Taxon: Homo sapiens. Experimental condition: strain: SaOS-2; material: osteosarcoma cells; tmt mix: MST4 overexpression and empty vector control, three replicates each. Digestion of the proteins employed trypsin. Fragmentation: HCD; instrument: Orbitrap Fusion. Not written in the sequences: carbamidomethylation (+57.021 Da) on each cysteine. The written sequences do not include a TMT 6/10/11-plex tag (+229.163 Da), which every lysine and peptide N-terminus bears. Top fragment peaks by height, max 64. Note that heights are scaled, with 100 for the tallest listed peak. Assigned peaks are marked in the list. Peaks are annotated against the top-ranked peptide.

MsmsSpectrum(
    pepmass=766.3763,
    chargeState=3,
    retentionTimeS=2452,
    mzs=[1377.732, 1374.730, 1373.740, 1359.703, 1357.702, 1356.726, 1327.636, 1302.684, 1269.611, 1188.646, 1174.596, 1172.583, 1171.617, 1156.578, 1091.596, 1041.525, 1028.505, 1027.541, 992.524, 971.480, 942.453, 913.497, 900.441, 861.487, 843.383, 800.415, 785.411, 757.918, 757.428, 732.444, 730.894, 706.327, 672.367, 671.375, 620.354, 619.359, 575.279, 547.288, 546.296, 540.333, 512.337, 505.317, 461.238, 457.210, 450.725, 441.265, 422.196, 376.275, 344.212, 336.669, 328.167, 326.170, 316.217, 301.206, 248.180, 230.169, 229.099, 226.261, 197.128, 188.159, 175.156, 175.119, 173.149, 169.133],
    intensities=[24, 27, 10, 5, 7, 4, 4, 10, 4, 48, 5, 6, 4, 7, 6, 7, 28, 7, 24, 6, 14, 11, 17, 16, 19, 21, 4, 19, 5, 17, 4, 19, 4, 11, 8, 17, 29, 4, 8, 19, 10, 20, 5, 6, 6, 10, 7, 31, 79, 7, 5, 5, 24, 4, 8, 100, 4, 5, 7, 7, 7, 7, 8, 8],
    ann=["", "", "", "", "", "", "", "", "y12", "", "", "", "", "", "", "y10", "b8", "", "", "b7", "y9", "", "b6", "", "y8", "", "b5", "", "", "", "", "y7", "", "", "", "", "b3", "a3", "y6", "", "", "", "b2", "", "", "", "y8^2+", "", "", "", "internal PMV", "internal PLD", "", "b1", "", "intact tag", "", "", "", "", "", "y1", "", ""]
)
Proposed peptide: ACNPLDAGPMVVHCSAGVGR (high)
Chemical formula: C92[13C]4H158N29[15N]O29S3
Theoretical neutral mass: 2296.1078 Da
Precursor error: -0.3 ppm
Share of listed intensity explained: 33%
Backbone bonds with an ion: 13 of 19
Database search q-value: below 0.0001
Protein: Receptor-type tyrosine-protein phosphatase F (PTPRF, P10586)
Protein's organism: Homo sapiens
Neutral mass: 2296.107 Da
Order not fixed by the main ion series: P4-L5, P9-M10, S15-G19